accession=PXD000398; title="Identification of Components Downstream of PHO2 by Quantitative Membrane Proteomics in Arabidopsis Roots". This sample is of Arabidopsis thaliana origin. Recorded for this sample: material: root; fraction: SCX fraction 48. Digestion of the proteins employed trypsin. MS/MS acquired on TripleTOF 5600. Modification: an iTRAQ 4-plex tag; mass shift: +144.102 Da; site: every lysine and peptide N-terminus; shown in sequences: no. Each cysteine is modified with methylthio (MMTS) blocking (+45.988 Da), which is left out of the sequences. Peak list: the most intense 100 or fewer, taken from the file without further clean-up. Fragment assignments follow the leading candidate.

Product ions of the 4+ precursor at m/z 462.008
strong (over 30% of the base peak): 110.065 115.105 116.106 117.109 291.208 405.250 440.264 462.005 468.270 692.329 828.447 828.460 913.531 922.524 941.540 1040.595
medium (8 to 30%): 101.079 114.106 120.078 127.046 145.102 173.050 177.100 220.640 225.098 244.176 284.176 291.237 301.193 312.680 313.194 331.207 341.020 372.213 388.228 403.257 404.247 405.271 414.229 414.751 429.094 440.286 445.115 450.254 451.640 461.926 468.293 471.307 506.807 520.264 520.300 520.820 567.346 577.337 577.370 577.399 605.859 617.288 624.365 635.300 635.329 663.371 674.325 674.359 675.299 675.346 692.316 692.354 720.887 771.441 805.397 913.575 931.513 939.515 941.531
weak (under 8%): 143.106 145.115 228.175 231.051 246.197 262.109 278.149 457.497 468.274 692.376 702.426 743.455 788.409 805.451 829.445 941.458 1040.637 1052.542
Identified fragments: 1040.595 [b9]; 692.329 [y5]; 913.531 [a8]; 828.447 [b7]; 405.250 [y2]; 115.105 [tag reporter]; 468.270 [b3]; 462.005 [p(4+)]; 116.106 [tag reporter]; 117.109 [tag reporter]; 114.106 [tag reporter]; 941.531 [b8]; 388.228 [y2-NH3]; 120.078 [imm. F]; 577.337 [b10(2+)]; 617.288 [y4-H2O]; 567.346 [b4]; 675.299 [y5-NH3]; 771.441 [b6]; 624.365 [b5]; 674.325 [y5-H2O]; 284.176 [b4(2+)]; 635.300 [y4]; 244.176 [b1]; 605.859 [b11(2+)]; 312.680 [b5(2+)]; 450.254 [b3-H2O]; 313.194 [b2-H2O]; 663.371 [b12(2+)]; 331.207 [b2]; 720.887 [b13(2+)]; 457.497 [p-H2O(4+)]; 829.445 [b7 iso1]
Peptide call: VSHVGFGLVLGDDNK
Confidence: near certain
Runners-up: n/a
Elemental formula: C77[13C]6H133N21[15N]2O24
Precursor neutral mass: 1844.003 Da